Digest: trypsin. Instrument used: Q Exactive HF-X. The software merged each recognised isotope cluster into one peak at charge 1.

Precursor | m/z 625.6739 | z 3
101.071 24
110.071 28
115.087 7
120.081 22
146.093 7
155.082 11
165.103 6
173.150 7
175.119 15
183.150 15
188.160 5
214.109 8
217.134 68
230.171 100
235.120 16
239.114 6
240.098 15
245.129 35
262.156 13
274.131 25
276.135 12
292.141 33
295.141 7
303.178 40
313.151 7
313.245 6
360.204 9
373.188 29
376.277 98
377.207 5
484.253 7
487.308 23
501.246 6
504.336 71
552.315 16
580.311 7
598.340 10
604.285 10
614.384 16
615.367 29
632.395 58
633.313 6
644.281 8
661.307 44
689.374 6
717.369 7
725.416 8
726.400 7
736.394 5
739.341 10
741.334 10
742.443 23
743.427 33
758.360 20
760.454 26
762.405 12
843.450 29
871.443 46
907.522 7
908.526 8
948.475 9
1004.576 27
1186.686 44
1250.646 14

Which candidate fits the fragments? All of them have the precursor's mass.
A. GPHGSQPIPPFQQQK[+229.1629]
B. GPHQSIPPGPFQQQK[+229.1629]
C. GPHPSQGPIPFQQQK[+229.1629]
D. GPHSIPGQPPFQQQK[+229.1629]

C - GPHPSQGPIPFQQQK[+229.1629]. Looking at matched b and y ions, we get 10 for A, 10 for B, 12 for C and 9 for D.

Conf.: secure
Peaks accounted for: whole tag (230.171), y1 (376.277), y2 (504.336), int(PF-28) (217.134), y3 (632.395), b9 (871.443), b7 (661.307), int(PF) (245.129), b3 (292.141), y4-17 (743.427), y3-17 (615.367), a9 (843.450), int(PFQ) (373.188), imm H (110.071), y6 (1004.576), y4 (760.454), b3-18 (274.131), imm Q (101.071), y4-18 (742.443), y2-17 (487.308), imm F (120.081), b8 (758.360), y3-18 (614.384), int(PH) (235.120), int(FQ) (276.135), b2 (155.082), b8-17 (741.334), b6 (604.285), b7-17 (644.281), int(PSQ-18) (295.141), int(PSQGPI) (580.311), int(PSQ) (313.151), y5 (907.522), a7 (633.313), int(PFQQ) (501.246)